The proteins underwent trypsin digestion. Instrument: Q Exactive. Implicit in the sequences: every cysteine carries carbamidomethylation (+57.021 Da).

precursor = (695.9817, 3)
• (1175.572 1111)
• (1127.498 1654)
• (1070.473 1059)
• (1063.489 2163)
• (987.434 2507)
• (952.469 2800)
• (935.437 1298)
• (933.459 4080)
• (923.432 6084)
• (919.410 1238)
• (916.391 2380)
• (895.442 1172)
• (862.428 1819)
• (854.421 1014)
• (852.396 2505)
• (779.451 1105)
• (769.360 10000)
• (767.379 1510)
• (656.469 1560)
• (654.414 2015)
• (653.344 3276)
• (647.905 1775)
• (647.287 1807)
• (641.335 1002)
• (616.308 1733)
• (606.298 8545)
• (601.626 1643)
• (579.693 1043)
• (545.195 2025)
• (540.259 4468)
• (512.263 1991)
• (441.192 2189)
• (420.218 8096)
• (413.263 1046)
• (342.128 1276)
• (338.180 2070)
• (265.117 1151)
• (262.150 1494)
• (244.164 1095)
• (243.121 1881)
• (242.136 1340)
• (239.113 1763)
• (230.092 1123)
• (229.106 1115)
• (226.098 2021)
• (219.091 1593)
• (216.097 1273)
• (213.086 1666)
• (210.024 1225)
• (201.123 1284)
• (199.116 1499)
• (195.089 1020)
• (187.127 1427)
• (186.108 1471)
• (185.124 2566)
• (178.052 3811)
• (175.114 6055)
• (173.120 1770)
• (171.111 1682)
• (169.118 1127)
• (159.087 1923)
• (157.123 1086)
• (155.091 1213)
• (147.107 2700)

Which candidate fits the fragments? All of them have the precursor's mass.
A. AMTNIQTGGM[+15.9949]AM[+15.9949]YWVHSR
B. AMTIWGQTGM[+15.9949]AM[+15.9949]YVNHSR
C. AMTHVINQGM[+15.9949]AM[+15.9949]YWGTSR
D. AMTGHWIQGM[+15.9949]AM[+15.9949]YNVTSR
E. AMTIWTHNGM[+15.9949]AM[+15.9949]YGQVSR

Select C (AMTHVINQGM[+15.9949]AM[+15.9949]YWGTSR).

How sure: very strong
Interpreted peaks: 262.15 y2, 338.18 int(THV), 420.22 y4, 441.19 b4, 512.26 a5, 540.26 b5, 606.30 y5, 653.34 b6, 767.38 b7, 769.36 y6, 852.40 y7-CH4SO, 895.44 b8, 916.39 y7, 923.43 y8-CH4SO, 935.44 b9-NH3, 952.47 b9, 987.43 y8, 1070.47 y9-CH4SO, 1127.50 y10-CH4SO